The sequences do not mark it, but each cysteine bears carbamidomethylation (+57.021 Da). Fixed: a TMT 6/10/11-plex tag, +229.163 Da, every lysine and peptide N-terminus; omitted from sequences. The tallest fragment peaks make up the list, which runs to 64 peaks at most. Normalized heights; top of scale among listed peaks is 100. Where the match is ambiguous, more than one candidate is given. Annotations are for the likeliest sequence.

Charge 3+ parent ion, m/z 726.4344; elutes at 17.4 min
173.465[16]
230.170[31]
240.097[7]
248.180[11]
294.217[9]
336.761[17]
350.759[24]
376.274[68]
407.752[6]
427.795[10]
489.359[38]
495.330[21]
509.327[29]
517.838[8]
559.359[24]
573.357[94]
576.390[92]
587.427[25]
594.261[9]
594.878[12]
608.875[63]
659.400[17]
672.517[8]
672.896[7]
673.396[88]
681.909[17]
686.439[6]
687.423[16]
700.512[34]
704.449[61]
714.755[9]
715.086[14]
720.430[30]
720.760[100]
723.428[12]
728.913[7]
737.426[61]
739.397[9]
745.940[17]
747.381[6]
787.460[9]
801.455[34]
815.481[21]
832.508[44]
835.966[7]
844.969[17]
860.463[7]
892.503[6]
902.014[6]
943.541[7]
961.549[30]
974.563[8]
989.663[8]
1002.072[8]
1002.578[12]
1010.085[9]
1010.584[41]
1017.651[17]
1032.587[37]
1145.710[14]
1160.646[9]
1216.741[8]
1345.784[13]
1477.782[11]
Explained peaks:
ion	m/z
y_1 +K	376.274
y_2 +L	489.359
y_3 +S	576.390
y_4 +Q	704.449
y_5 +Q	832.508
y_6 +E	961.549
y_7 +A	1032.587
y_8 +Q	1160.646
y_11 +PGY	1477.782
y_11++	739.397
b_1 +K	587.427
b_1++	294.217
b_2 +L	700.512
b_2++	350.759
b_4++ +PG	427.795
b_5 +Y	1017.651
b_5++	509.327
b_6 +Q	1145.710
b_6++	573.357
b_7 +A	1216.741
b_7++	608.875
b_8 +E	1345.784
b_8++	673.396
b_9++ +Q	737.426
b_10++ +Q	801.455
b_11++ +S	844.969
y_3-NH3	559.359
y_4-H2O	686.439
y_4-NH3	687.423
y_5-NH3	815.481
y_5-H2O++	407.752
y_6-H2O	943.541
b_9-NH3++	728.913
b_11-H2O++	835.966
b_12-H2O++	892.503
a_2	672.517
prec-H2O+++	720.430
prec-NH3+++	720.760
intact tag	230.170
Plausible peptides:
- KLPGYQAEQQSLK | very high
Modified residues: only the fixed ones; Explained intensity: 80%; Bonds covered: 11 of 12; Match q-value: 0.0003; Source protein: Small conjugating protein ligase-like protein (CTHT_0057760, G0SCM5); Residues: 492-504; Taxon: Chaetomium thermophilum; Precursor neutral mass: 2176.281 Da

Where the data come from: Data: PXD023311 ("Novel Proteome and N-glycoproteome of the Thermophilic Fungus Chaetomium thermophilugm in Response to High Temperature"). Derived from Thermochaetoides thermophila. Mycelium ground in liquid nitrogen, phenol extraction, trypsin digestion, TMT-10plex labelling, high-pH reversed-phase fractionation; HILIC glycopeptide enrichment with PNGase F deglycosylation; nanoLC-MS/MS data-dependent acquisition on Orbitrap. Sample conditions: strain: CGMCC 3.17990; material: mycelium; medium: CCM medium; time: 3 days growth; temperature: 30, 50 and 55 °C mixed in one TMT set; fraction: 17. Digestion was done with trypsin. Instrument: Q Exactive Plus (fragmentation by HCD).